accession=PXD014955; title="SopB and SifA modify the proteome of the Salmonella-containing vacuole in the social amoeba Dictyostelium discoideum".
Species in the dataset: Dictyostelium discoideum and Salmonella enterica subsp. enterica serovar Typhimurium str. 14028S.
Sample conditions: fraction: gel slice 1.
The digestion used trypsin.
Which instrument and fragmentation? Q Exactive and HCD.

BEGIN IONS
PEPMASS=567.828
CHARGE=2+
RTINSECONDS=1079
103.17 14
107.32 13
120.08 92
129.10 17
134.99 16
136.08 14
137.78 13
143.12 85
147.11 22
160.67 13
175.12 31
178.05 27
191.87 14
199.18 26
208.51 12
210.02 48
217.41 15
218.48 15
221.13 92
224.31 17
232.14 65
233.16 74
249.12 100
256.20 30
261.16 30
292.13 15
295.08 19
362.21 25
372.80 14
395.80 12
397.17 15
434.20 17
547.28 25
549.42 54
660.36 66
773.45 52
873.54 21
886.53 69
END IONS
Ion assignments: 175.12 y1 +R | 232.14 y2 +G | 434.20 y4 +SD | 547.28 y5 +L | 660.36 y6 +L | 773.45 y7 +I | 886.53 y8 +I | 249.12 b2 +TF | 362.21 b3 +I | 221.13 a2 | 233.16 internal FI-CO | 261.16 internal FI | 120.08 imm(F)
Best candidate: TFIILLSDGR (0.99)
Molecular formula: C52H87N13O15
Theoretical neutral mass: 1133.6445 Da
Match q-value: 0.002
Protein match: NACHT domain-containing protein (DDB_G0293032, Q54CE3)
Protein's organism: Dictyostelium discoideum
Stretches of unproven order: T1-F2, S7-D8